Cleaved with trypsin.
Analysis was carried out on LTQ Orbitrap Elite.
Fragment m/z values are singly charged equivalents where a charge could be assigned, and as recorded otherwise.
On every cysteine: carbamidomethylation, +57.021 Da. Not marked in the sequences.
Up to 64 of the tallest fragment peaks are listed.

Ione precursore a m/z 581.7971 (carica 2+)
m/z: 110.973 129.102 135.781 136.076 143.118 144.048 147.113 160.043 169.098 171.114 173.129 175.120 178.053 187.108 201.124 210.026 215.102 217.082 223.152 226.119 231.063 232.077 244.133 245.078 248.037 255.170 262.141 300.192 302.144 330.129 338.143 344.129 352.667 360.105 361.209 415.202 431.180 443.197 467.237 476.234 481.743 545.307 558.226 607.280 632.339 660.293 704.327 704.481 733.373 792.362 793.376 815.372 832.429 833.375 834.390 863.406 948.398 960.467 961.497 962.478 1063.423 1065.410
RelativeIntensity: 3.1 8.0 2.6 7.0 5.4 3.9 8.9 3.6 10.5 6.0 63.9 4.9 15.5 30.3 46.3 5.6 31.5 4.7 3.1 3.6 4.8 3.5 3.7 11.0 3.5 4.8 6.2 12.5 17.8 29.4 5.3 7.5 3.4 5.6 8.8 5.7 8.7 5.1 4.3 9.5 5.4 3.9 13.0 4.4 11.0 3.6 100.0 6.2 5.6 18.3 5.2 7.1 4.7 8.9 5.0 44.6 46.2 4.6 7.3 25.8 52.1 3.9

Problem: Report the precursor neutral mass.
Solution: M = (m/z − 1.00728) × 2 = 1161.580 Da.

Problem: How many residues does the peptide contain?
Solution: It has 11 residues.

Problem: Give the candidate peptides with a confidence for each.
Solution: SLVACSGNLNK, 99%

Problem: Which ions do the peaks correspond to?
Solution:
147.113 y1
545.307 y5
632.339 y6
792.362 y7
863.406 y8
962.478 y9
481.743 y9^2
201.124 b2
300.192 b3
129.102 y1-H2O
244.133 y2-NH3
173.129 a2

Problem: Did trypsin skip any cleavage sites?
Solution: It has none.

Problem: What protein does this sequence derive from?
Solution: Poly [ADP-ribose] polymerase 2 (PARP2, Q9UGN5), residues 161 to 171.

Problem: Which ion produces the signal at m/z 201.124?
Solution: For m/z 201.124, the assignment is b2: the first 2 residues (SL), charge 1+.